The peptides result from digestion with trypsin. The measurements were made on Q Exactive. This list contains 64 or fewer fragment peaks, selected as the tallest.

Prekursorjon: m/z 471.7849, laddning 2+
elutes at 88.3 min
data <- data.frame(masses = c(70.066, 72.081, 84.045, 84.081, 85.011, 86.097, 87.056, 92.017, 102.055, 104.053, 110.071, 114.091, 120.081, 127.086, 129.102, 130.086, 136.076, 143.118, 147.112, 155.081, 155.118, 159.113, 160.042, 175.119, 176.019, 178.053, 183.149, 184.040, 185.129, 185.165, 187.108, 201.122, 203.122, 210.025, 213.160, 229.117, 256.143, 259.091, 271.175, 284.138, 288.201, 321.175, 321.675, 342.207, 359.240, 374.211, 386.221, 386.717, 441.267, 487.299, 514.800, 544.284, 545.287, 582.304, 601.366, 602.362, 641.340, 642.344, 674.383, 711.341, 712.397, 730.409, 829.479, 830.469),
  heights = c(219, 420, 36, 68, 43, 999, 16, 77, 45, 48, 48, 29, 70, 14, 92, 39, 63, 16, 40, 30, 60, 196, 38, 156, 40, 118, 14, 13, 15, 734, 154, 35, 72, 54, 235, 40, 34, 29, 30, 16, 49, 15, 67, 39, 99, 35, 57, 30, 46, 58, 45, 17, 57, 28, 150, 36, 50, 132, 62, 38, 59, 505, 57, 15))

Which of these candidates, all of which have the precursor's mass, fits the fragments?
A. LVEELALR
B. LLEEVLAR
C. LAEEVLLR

LVEELALR, candidate A.

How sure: 99%
Fragment ions: 72.081: V immonium, 84.045: E-H2O immonium, 86.097: L/I immonium, 102.055: E immonium, 175.119: y1, 185.129: internal-LA, 185.165: a2, 201.122: internal-VE-CO, 213.160: b2, 229.117: internal-VE, 259.091: internal-EE, 271.175: y2-NH3, 288.201: y2, 359.240: y3, 601.366: y5, 712.397: y6-H2O, 730.409: y6, 829.479: y7